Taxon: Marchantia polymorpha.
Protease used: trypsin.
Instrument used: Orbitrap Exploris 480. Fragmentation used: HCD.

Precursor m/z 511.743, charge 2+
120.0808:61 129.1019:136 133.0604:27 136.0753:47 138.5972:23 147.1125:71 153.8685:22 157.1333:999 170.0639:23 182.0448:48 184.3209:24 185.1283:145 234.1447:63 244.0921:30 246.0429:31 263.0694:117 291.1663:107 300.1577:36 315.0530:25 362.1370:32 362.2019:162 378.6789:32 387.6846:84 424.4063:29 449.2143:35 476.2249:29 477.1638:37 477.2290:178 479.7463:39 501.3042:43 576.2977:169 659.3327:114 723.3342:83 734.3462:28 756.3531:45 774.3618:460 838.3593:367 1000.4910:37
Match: AIDM(ox)VDAGSK
ID confidence: secure
Calculated mass: 1021.4750 Da; Intensity explained: 84%; From protein: 3'-phosphate/5'-hydroxy nucleic acid ligase (AXG93_93s1330, A0A176WT43); Measured neutral mass: 1021.471 Da; Specificity: one end was not made by the enzyme
Annotated peaks: 129.1019 (y1-H2O); 147.1125 (y1); 157.1333 (a2); 185.1283 (b2); 234.1447 (y2); 244.0921 (DAG internal); 263.0694 (DM(ox) internal); 291.1663 (y3); 300.1577 (b3); 362.1370 (DM(ox)V internal); 362.2019 (y4); 476.2249 (y9 2+); 477.1638 (DM(ox)VD internal); 477.2290 (y5); 479.7463 (precursor-CH4SO 2+); 576.2977 (y6); 659.3327 (y7-CH4SO); 723.3342 (y7); 774.3618 (y8-CH4SO); 838.3593 (y8)